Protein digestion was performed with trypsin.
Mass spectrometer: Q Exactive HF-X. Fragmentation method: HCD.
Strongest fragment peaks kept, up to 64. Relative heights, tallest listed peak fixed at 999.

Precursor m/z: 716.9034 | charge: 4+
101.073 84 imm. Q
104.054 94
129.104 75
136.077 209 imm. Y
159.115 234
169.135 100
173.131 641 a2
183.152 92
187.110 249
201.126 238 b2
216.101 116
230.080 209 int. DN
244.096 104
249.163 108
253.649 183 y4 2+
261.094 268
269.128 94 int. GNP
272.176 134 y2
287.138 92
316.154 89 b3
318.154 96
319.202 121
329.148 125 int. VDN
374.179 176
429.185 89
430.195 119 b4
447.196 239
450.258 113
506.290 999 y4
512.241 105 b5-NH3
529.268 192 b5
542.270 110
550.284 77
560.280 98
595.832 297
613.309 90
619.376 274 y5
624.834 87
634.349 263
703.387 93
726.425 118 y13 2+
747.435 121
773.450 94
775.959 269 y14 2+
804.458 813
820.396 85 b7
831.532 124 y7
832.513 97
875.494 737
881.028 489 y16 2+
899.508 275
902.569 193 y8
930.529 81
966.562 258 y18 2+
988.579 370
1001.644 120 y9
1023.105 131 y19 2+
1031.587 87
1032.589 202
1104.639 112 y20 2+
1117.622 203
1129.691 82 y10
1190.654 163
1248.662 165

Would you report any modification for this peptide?
No, nothing to report.

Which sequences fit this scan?
TVDNVQYLGNPIVANHQVALVIPHPR
Reliability: firm
Probably co-isolated: SVMELAGITDVTAK [z=2] - b2 187.11, b3 318.15, y3 319.20, b4 447.20, b5 560.28, y6 634.35, y7 747.44, y8 804.46, y9 875.49, y10 988.58, y11 1117.62, y12 1248.66